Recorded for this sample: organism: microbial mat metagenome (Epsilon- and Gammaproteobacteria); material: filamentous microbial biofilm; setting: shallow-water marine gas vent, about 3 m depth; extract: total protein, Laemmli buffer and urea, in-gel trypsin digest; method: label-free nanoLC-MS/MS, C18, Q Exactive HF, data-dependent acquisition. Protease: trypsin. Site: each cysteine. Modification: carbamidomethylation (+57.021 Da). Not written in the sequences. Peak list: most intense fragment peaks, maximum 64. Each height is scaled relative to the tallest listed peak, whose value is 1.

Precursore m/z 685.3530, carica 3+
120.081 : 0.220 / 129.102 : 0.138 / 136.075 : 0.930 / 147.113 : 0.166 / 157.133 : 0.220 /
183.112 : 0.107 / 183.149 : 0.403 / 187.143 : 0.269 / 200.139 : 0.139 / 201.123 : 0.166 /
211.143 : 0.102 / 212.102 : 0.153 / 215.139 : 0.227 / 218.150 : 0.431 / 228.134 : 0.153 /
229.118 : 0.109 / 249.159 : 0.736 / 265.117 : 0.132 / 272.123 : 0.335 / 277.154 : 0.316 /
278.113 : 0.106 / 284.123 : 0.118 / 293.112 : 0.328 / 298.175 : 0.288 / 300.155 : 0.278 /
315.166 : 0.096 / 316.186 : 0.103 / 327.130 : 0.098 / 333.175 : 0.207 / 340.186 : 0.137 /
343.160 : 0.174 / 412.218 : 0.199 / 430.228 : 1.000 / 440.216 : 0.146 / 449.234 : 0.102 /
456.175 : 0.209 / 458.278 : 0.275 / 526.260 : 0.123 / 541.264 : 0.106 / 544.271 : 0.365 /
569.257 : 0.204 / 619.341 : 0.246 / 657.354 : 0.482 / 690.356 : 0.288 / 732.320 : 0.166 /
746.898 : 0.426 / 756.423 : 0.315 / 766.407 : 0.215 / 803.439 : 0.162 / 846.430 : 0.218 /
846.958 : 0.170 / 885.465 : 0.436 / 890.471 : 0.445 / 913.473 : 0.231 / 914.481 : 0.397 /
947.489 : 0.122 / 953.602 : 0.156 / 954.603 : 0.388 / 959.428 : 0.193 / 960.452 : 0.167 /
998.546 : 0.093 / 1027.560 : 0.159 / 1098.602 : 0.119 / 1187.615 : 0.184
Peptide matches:
#1 YIYEYLGGPIEVINPN[+0.9840]AK, confident
Formula: C97H144N20O29 | Theoretical neutral mass: 2053.0408 Da | Cleavages seen: 13 of 17 | Neutral mass: 2053.037 Da
Peaks accounted for:
147.113,y1
218.150,y2
333.175,y3
430.228,y4
544.271,y5
657.354,y6
756.423,y7
885.465,y8
998.546,y9
277.154,b2
440.216,b3
569.257,b4
732.320,b5
129.102,y1-18
200.139,y2-18
201.123,y2-17
315.166,y3-18
249.159,a2
412.218,a3
541.264,a4
183.149,PI-28 internal
211.143,PI internal
212.102,NP internal
228.134,IN internal
229.118,EV internal
265.117,YE-28 internal
284.123,PN[+0.9840]A internal
293.112,YE internal
327.130,NPN[+0.9840] internal
340.186,PIE internal
456.175,YEY internal
136.075,immonium Y